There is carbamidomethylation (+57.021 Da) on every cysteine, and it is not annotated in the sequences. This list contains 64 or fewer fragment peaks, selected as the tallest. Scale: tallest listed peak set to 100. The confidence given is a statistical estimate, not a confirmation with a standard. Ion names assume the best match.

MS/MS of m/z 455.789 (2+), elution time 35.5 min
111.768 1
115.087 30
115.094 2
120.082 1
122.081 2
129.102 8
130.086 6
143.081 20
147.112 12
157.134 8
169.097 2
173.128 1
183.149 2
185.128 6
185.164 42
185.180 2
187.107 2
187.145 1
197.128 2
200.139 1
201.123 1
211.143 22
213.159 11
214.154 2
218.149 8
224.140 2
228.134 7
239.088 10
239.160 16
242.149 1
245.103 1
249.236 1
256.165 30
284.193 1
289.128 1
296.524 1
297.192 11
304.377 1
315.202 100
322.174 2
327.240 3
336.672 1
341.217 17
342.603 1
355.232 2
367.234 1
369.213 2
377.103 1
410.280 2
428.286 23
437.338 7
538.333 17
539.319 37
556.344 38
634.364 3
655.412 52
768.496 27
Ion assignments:
115.087: a2
129.102: y1-H2O
130.086: y1-NH3
143.081: b2
147.112: y1
157.134: internal AL-CO
169.097: internal PA
183.149: internal LP-CO
185.128: internal AL
185.164: internal LV-CO
200.139: y2-H2O
201.123: y2-NH3
211.143: internal LP
213.159: internal LV
214.154: internal QL-CO
218.149: y2
228.134: internal VQ
242.149: internal QL
256.165: b3
297.192: y3-H2O
315.202: y3
327.240: a4
341.217: internal LVQ
355.232: b4
428.286: y4
539.319: y5-NH3
556.344: y5
655.412: y6
768.496: y7
Putative peptide: AALVQLPAK
ID confidence: near certain, 99%
Intensity explained: 86%
Bond coverage: 7 of 8
Protein: Phospholipase A and acyltransferase 5 (PLAAT5, Q96KN8)
Organism: Homo sapiens
Residues whose order the peaks leave open: none

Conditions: The specimen is from Homo sapiens. Fragmentation type: HCD.